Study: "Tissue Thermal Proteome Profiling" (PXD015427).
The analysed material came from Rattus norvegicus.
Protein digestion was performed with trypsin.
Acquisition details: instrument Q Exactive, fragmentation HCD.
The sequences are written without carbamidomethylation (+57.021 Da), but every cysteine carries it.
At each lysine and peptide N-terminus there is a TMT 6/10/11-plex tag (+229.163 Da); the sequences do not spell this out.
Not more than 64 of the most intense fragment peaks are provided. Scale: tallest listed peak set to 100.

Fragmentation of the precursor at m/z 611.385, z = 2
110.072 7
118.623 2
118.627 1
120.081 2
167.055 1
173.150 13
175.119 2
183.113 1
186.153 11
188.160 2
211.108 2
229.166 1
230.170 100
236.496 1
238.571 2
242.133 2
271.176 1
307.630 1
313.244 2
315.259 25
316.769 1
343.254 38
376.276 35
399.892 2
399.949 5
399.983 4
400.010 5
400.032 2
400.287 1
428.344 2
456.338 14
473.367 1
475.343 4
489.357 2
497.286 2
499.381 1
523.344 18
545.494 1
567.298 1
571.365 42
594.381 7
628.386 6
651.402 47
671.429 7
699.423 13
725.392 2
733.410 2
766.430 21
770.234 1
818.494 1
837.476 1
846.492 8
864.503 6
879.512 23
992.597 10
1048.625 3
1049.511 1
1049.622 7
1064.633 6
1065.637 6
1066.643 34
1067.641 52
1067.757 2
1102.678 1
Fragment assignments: 376.276: y1, 523.344: y2, 594.381: y3, 651.402: y4, 766.430: y5, 879.512: y6, 343.254: b1, 456.338: b2, 571.365: b3, 628.386: b4, 699.423: b5, 846.492: b6, 315.259: a1, 428.344: a2, 671.429: a5, 818.494: a6, 120.081: immonium F, 230.170: intact tag
Sequences that fit:
1. LLDGAFK [0.99]
Formula: C52[13C]8H98N10[15N]2O14
Share of listed intensity explained: 65%
From protein: Cytoplasmic linker associated protein 1 (Clasp1, F1LNQ9)
Location: 368-374
Protein's organism: Rattus norvegicus
Neutral mass: 1220.755 Da
Order not shown by the fragments: none